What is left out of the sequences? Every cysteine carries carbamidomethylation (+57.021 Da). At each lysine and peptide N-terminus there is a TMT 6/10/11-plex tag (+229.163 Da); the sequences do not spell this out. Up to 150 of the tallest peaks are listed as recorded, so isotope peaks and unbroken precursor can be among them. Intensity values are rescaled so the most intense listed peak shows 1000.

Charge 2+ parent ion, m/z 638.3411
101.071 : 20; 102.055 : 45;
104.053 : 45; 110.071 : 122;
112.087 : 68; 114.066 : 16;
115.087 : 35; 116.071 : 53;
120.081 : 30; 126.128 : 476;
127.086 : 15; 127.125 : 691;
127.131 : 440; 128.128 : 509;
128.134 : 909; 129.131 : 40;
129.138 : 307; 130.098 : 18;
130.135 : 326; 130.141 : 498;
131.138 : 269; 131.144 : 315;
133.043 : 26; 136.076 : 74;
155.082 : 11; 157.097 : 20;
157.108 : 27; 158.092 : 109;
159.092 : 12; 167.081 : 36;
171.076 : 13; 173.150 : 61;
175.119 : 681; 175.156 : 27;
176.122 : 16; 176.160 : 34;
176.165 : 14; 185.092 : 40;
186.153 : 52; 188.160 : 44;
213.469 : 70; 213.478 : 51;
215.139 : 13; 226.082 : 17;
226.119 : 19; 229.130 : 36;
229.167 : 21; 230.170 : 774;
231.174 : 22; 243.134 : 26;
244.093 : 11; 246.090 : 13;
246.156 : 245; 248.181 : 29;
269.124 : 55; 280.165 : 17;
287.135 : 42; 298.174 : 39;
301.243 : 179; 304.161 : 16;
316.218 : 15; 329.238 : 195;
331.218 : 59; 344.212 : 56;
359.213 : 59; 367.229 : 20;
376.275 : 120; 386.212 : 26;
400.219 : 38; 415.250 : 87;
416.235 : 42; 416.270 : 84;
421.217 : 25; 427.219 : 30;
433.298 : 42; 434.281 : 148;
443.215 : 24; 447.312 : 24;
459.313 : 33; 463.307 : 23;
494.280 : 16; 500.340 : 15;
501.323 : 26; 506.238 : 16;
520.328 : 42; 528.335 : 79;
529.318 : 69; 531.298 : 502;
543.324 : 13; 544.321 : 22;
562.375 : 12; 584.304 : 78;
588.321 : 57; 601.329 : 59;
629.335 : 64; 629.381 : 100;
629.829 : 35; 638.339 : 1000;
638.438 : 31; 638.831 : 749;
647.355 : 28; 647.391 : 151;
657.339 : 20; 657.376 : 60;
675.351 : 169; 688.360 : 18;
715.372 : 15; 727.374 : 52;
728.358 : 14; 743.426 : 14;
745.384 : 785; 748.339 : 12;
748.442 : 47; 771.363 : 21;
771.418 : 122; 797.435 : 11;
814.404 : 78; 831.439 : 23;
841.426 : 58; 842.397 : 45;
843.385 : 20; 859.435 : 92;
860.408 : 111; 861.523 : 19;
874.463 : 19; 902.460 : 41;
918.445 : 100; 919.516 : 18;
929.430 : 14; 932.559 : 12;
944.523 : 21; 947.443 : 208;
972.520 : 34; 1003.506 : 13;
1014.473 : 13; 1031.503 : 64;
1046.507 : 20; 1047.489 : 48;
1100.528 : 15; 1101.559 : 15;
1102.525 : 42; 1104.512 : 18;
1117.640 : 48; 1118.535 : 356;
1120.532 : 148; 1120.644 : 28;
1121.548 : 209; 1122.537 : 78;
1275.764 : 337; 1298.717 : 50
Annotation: 175.119 y1, 304.161 y2, 601.329 y5, 688.360 y6, 745.384 y7, 860.408 y8, 947.443 y9, 329.238 b1, 416.270 b2, 531.298 b3, 588.321 b4, 675.351 b5, 859.435 b7, 972.520 b8, 1101.559 b9, 157.108 y1-H2O, 158.092 y1-NH3, 287.135 y2-NH3, 400.219 y3-NH3, 584.304 y5-NH3, 727.374 y7-H2O, 728.358 y7-NH3, 843.385 y8-NH3, 929.430 y9-H2O, 657.339 b5-H2O, 841.426 b7-H2O, 301.243 a1, 647.355 a5, 831.439 a7, 944.523 a8, 629.335 parent-H2O^2, 638.339 parent^2, 280.165 internal PSL-H2O, 298.174 internal PSL, 427.219 internal PSLE, 102.055 E immonium, 112.087 R-NH3 immonium, 230.170 whole tag, 126.128 tag reporter, 127.125 tag reporter, 127.131 tag reporter, 128.128 tag reporter, 128.134 tag reporter, 129.131 tag reporter, 129.138 tag reporter, 130.135 tag reporter, 130.141 tag reporter, 131.138 tag reporter, 131.144 tag reporter, 176.122 y1 13C, 231.174 whole tag 13C
ID: VSN(deam)GSPSLER
Certainty: 99%
Precursor error: +0.6 ppm; Intensity explained: 65%; Cleavages seen: 8 of 9; Protein: Cyclin-dependent kinase inhibitor 1B (CDKN1B, P46527); Protein's organism: Homo sapiens; Measured neutral mass: 1274.668 Da; Stretches of unproven order: P6-S7

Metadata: Organism: Homo sapiens. Experimental condition: material: esophageal biopsy; multiplexed: Barrett's esophagus, paired adjacent normal and non-Barrett's control biopsies. Proteins were digested with trypsin. Data acquired on Q Exactive HF-X. The peak lists were processed by MaxQuant, which moves fragments of known charge to their 1+ m/z.